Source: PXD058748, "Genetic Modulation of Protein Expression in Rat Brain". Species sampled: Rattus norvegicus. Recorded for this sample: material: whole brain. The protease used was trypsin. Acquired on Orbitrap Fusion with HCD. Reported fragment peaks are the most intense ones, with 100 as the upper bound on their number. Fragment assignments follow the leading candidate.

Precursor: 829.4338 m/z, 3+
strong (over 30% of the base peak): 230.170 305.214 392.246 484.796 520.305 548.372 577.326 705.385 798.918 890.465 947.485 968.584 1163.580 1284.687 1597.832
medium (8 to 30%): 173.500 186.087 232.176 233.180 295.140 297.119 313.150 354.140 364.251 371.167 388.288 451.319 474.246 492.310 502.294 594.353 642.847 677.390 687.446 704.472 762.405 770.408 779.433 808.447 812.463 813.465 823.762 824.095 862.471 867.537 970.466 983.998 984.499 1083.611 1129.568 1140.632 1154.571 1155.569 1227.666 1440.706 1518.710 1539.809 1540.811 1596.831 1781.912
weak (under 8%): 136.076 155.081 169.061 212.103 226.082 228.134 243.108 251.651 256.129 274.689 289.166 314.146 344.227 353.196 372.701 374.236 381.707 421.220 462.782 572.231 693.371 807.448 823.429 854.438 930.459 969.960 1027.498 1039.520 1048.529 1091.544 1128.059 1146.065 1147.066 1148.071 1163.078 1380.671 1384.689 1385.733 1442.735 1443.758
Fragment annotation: 451.319 -> y(1); 548.372 -> y(2); 274.689 -> y(2)^2; 704.472 -> y(3); 867.537 -> y(4); 968.584 -> y(5); 484.796 -> y(5)^2; 1083.611 -> y(6); 1140.632 -> y(7); 1227.666 -> y(8); 1284.687 -> y(9); 642.847 -> y(9)^2; 1385.733 -> y(10); 693.371 -> y(10)^2; 1539.809 -> y(12); 770.408 -> y(12)^2; 1596.831 -> y(13); 798.918 -> y(13)^2; 1781.912 -> y(15); 983.998 -> y(17)^2; 392.246 -> b(1); 520.305 -> b(2); 577.326 -> b(3); 705.385 -> b(4); 762.405 -> b(5); 890.465 -> b(6); 947.485 -> b(7); 1518.710 -> b(14); 969.960 -> b(17)^2; 687.446 -> y(3)-NH3; 344.227 -> y(3)-NH3^2; 854.438 -> y(14)-NH3^2; 1039.520 -> y(18)-NH3^2; 502.294 -> b(2)-H2O; 930.459 -> b(7)-NH3; 364.251 -> a(1); 492.310 -> a(2); 677.390 -> a(4); 862.471 -> a(6); 823.429 -> parent-H2O^3; 823.762 -> parent-NH3^3; 155.081 -> GP internal; 186.087 -> QG internal; 212.103 -> GPG internal; 243.108 -> GQG internal; 256.129 -> PGT internal; 313.150 -> GPGT internal; 314.146 -> QGQ internal; 371.167 -> QGQG internal; 421.220 -> TYR internal; 136.076 -> imm(Y); 305.214 -> intact tag; 824.095 -> parent-NH3^3 iso1; 970.466 -> b(17)^2 iso1; 984.499 -> y(17)^2 iso1; 1540.811 -> y(12) iso1; 1597.832 -> y(13) iso1
Ranked matches:
  (tmtpro)-SQGQGQGPGTGSGDTYRPK(tmtpro)	secure
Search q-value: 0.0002; Order not shown by the fragments: P8-G9